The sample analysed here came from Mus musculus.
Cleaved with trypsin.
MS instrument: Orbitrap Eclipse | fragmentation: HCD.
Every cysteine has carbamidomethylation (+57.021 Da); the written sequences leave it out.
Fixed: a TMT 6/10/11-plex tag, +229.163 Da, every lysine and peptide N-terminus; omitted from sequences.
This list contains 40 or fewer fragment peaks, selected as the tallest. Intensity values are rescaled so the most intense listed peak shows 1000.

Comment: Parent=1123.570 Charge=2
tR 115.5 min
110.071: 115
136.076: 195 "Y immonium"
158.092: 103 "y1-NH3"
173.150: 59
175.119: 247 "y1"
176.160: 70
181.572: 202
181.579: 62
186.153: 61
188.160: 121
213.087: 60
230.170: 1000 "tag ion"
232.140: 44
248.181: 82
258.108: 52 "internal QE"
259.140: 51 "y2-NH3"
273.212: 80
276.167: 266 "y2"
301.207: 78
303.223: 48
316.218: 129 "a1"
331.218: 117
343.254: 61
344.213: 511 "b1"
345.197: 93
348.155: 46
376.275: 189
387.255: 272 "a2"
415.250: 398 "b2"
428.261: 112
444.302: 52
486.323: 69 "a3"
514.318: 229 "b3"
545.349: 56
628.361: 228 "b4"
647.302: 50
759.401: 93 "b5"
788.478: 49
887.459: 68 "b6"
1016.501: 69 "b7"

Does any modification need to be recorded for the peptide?
None to report.

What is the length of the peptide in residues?
Length: 17 residues.

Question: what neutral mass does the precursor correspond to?
The neutral mass is 2245.125 Da, from (m/z − 1.00728) × 2.

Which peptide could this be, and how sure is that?
NAVNMQETYTAYLIETR (confident, 99%)

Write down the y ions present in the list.
y1 and y2.

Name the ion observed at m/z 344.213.
At m/z 344.213 the ion is b1, which denotes the first residue (N), charge 1+.

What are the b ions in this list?
b1, b2, b3, b4, b5, b6 and b7.